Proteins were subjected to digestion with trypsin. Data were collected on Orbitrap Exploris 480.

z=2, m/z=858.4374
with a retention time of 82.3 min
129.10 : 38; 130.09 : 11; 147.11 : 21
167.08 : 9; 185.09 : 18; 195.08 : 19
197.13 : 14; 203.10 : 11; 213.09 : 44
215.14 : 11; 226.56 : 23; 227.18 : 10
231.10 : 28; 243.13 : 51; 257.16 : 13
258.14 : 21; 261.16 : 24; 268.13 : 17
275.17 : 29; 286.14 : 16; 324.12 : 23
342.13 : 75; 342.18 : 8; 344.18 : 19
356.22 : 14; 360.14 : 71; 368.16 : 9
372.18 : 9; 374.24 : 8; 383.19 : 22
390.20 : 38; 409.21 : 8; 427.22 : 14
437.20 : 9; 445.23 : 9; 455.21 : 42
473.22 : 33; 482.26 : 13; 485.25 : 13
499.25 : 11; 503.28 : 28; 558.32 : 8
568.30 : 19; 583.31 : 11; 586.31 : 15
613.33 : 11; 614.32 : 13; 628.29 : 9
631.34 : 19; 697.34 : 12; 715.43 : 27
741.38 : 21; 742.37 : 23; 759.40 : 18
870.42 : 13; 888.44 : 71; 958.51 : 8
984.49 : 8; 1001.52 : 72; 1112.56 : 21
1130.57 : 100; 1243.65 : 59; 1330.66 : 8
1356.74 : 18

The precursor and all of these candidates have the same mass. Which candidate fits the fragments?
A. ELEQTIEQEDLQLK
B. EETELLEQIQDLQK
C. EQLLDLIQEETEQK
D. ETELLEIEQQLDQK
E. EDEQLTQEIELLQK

(D)
Ion types: b and y; matched: 3 for A, 7 for B, 2 for C, 15 for D and 2 for E.

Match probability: 99%
Ions assigned:
- y9, 1130.57
- b3-H2O, 342.13
- y8, 1001.52
- b3, 360.14
- y7, 888.44
- y10, 1243.65
- int. EL, 243.13
- b2-H2O, 213.09
- b4-H2O, 455.21
- y1-H2O, 129.10
- y3, 390.20
- b4, 473.22
- y2, 275.17
- b2, 231.10
- y4, 503.28
- y6-NH3, 742.37
- y2-NH3, 258.14
- y6-H2O, 741.38
- y1, 147.11
- y9-H2O, 1112.56
- y5, 631.34
- b5-H2O, 568.30
- int. TEL, 344.18
- y6, 759.40
- y11, 1356.74
- b5, 586.31
- int. ELL, 356.22
- y5-NH3, 614.32
- y7-H2O, 870.42
- y2-H2O, 257.16
- b6-H2O, 697.34
- y5-H2O, 613.33
- y1-NH3, 130.09
- int. IEQQ, 499.25
- int. EL-CO, 215.14
- a2, 203.10
- int. LL, 227.18
- a4, 445.23
- y8-NH3, 984.49
- a5, 558.32